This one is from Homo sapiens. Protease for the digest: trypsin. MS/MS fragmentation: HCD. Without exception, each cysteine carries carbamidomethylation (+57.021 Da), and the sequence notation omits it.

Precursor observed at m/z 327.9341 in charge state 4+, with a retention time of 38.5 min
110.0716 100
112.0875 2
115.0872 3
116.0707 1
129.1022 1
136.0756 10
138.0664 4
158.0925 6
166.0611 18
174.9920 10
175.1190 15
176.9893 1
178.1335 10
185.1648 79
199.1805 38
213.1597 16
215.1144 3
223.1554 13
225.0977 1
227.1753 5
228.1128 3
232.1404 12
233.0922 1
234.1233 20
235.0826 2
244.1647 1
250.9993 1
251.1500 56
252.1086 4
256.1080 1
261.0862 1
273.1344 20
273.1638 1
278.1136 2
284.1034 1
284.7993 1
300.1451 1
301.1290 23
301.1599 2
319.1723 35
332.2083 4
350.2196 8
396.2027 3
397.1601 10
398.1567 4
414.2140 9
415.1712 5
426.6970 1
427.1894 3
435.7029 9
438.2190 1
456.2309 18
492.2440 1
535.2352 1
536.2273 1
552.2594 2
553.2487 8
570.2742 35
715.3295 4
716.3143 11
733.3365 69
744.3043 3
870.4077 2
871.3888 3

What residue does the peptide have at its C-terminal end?
R, that is, arginine.

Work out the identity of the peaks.
- 110.0716: Imm-H
- 112.0875: Imm-R-NH3
- 136.0756: Imm-Y
- 158.0925: y1-NH3
- 175.1190: y1
- 185.1648: internal IV-CO
- 199.1805: a2
- 213.1597: internal IV
- 215.1144: y2-NH3
- 223.1554: internal LH-CO
- 225.0977: internal HS
- 227.1753: b2
- 232.1404: y2
- 251.1500: internal LH
- 252.1086: internal NH
- 273.1344: internal HY-CO
- 278.1136: internal YN
- 301.1290: internal HY
- 301.1599: y3-H2O
- 319.1723: y3
- 350.2196: internal VLH
- 414.2140: internal LHY
- 415.1712: internal HYN
- 426.6970: y7-H2O 2+
- 427.1894: y7-NH3 2+
- 435.7029: y7 2+
- 438.2190: y4-H2O
- 456.2309: y4
- 492.2440: y8 2+
- 552.2594: y5-H2O
- 553.2487: y5-NH3
- 570.2742: y5
- 715.3295: y6-H2O
- 716.3143: y6-NH3
- 733.3365: y6

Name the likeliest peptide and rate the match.
- LIVLHYNHSGR: confident